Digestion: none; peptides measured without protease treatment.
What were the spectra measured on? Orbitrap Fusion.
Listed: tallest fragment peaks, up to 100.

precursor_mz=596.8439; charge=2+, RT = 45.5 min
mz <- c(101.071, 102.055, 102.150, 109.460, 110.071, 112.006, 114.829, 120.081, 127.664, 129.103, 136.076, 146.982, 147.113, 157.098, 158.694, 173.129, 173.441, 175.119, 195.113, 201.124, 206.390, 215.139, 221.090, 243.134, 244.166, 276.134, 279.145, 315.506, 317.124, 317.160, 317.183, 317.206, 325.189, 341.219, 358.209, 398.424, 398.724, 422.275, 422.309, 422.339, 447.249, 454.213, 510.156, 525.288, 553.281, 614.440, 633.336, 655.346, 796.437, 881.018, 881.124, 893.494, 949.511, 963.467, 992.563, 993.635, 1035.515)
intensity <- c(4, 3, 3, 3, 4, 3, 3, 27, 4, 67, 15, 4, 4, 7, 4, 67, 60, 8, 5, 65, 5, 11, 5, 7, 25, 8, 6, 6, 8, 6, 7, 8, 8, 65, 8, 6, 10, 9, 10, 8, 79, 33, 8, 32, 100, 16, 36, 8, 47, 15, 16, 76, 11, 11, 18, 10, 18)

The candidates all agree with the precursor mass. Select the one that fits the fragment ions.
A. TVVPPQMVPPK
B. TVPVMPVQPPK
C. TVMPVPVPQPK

Option: A; peptide: TVVPPQMVPPK.

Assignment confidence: 0.99
Ion assignments:
147.113  y1+
244.166  y2+
341.219  y3+
796.437  y7+
398.724  y7++
893.494  y8+
447.249  y8++
992.563  y9+
201.124  b2+
949.511  b9+
129.103  y1-H2O+
422.275  y4-H2O+
173.129  a2+
195.113  int PP
454.213  int PPQM
553.281  int PPQMV
101.071  imm(Q)